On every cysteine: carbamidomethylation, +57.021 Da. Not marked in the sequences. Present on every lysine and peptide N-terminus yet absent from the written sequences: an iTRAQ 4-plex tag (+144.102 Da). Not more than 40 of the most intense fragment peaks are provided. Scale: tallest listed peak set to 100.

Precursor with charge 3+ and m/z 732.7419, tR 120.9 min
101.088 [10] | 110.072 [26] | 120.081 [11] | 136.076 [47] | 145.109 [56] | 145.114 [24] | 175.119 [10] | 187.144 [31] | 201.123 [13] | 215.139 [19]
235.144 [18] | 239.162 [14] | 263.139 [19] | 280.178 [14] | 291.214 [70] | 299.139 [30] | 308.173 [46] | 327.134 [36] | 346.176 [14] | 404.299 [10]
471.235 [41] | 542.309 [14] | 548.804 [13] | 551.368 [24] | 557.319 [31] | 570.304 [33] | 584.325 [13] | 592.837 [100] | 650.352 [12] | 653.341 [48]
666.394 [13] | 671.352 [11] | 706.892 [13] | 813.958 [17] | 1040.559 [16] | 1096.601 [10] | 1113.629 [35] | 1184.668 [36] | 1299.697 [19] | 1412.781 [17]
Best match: YYVTIIDAPGHRDFIK (prob. 99%)
Molecular formula: C98[13C]6H158N24[15N]2O26 | Backbone bonds with an ion: 12 of 15 | Taxon: Mus musculus | Precursor neutral mass: 2195.204 Da | Order not fixed by the main ion series: P9-R12
Peak assignments: y9++ = 592.837 | y1 = 291.214 | whole tag = 145.109 | b4-H2O = 653.341 | Y immonium = 136.076 | b1 = 308.173 | b2 = 471.235 | y9 = 1184.668 | y8 = 1113.629 | b3 = 570.304 | y8++ = 557.319 | int TI-CO = 187.144 | H immonium = 110.072 | y3 = 551.368 | y10 = 1299.697 | int TI = 215.139 | int YV = 263.139 | int YV-CO = 235.144 | y13++ = 813.958 | y11 = 1412.781 | a1 = 280.178 | a3 = 542.309 | y9-NH3++ = 584.325 | y8-NH3++ = 548.804 | y11++ = 706.892 | int VT = 201.123 | y4 = 666.394 | y10++ = 650.352 | F immonium = 120.081 | b4 = 671.352 | y8-NH3 = 1096.601 | y2 = 404.299

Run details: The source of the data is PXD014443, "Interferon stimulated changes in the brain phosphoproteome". Origin (species): Mus musculus. Conditions of this sample: material: primary astrocytes; extract: singly phosphorylated peptides; fraction: 2. Protease used: trypsin. The instrument was Q Exactive.